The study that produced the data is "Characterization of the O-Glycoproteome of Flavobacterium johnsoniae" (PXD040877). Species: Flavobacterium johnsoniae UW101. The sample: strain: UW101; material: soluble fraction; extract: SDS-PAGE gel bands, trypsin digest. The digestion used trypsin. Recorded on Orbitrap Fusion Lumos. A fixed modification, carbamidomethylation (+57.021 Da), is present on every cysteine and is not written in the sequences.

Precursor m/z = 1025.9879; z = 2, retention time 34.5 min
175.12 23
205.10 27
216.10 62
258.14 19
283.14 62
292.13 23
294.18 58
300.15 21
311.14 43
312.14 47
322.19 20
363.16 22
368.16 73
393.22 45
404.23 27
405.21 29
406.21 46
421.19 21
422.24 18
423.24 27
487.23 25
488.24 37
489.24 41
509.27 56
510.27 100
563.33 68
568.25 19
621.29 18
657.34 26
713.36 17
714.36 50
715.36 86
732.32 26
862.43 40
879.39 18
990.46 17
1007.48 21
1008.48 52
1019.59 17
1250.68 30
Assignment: FSSNLHSESAQNVFSVQK[+42.0106]
Assignment confidence: 35%
Fragment annotation: 300.15 y2-NH3